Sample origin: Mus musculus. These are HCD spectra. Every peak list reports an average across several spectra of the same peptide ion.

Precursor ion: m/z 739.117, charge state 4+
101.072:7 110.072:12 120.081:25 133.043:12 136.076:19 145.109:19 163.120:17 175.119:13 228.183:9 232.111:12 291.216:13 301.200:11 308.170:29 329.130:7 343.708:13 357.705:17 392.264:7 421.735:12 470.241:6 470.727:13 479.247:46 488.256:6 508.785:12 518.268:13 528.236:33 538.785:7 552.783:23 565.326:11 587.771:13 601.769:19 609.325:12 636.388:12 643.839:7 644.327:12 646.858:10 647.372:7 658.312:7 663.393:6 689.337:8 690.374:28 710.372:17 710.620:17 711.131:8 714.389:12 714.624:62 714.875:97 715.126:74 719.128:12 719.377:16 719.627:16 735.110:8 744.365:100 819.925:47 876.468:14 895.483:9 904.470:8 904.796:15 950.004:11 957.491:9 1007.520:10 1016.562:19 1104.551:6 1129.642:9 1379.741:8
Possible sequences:
1. (+144.10)-ASRSS(+79.97)VQDFIC(+57.02)VSYLK(+144.10)PEQQSR | uncertain
2. (+144.10)-AS(+79.97)RSSVQDFIC(+57.02)VSYLK(+144.10)PEQQSR | outside chance
3. (+144.10)-ASRS(+79.97)SVQDFIC(+57.02)VSYLK(+144.10)PEQQSR | outside chance
The site of the modification is ambiguous.
Protein's organism: Mus musculus
Fragment matches, taking the likeliest candidate: 744.365 [y6], 714.875 [prec-H3PO4++++ M+1], 715.126 [prec-H3PO4++++ M+2], 714.624 [prec-H3PO4++++], 819.925 [y12++], 479.247 [b8-H3PO4++], 528.236 [b8++], 308.170 [b5-H3PO4++], 690.374 [y10++], 120.081 [Imm-F], 552.783 [b9-H3PO4++], 145.109 [whole tag], 601.769 [b9++], 136.076 [Imm-Y], 1016.562 [y7], 357.705 [b6-H3PO4++], 876.468 [y13++], 175.119 [y1], 518.268 [y4], 470.727 [b7++], 508.785 [y7++], 421.735 [b7-H3PO4++], 133.043 [Imm-C(cam)], 636.388 [internal-SYLK(+144.10)], 609.325 [b10-H3PO4++], 565.326 [y8++], 950.004 [y14++], 646.858 [y9++], 1007.520 [y15++], 1129.642 [y8], 957.491 [b8-H3PO4], 1379.741 [y10], 689.337 [b11-H3PO4++], 658.312 [b10++], 101.072 [Imm-Q], 1104.551 [b9-H3PO4]